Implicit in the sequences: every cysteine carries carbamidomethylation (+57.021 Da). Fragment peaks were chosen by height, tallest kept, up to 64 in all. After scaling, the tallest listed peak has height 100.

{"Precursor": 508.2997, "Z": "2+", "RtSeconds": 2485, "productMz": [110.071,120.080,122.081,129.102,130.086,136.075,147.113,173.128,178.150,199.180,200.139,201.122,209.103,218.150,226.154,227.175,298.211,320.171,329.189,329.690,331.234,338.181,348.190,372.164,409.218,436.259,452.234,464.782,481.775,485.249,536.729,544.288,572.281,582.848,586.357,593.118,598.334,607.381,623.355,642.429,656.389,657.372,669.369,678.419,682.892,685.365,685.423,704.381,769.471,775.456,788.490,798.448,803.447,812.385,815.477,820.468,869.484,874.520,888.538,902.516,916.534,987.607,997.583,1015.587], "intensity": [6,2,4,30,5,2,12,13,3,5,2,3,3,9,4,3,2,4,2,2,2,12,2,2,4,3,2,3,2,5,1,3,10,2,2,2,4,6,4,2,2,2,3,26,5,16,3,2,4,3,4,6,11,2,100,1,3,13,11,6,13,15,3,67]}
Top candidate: SLHAYIIAK, probability 99%
Modified residues: none
Molecular formula: C48H78N12O12
Error: -1.3 ppm
Share of listed intensity explained: 73%
Protein: Receptor-type tyrosine-protein phosphatase C (PTPRC, P08575)
Protein positions: 458-466
Organism: Homo sapiens
Observed mass: 1014.585 Da
Ions assigned: 815.477 (y7), 1015.587 (precursor), 129.102 (y1-18), 678.419 (y6), 685.365 (b6), 173.128 (a2), 338.181 (b3), 147.113 (y1), 572.281 (b5), 218.150 (y2), 798.448 (b7), 607.381 (y5), 110.071 (imm(H)), 130.086 (y1-17), 199.180 (internal II-28), 485.249 (internal LHAY), 409.218 (b4), 320.171 (b3-18), 201.122 (b2), 464.782 (y8(2+)), 227.175 (internal II), 544.288 (a5), 869.484 (b8), 209.103 (internal HA), 200.139 (y2-18), 331.234 (y3), 348.190 (internal AYI), 298.211 (internal IIA), 657.372 (a6), 372.164 (internal HAY), 136.075 (imm(Y))

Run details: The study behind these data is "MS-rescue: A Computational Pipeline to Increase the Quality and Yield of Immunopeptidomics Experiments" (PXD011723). The sample analysed here came from Homo sapiens. Immunopeptidomics of the Jurkat T-cell leukemia line, in which HLA class I peptides were isolated after cell lysis with different detergents at concentrations above or below their critical micelle concentration. The data serve to test a computational pipeline that refines peptide-spectrum assignment using the HLA allele binding specificities of the cell line. No digest: the peptides were measured without adding a protease. Spectra from Orbitrap Fusion Lumos.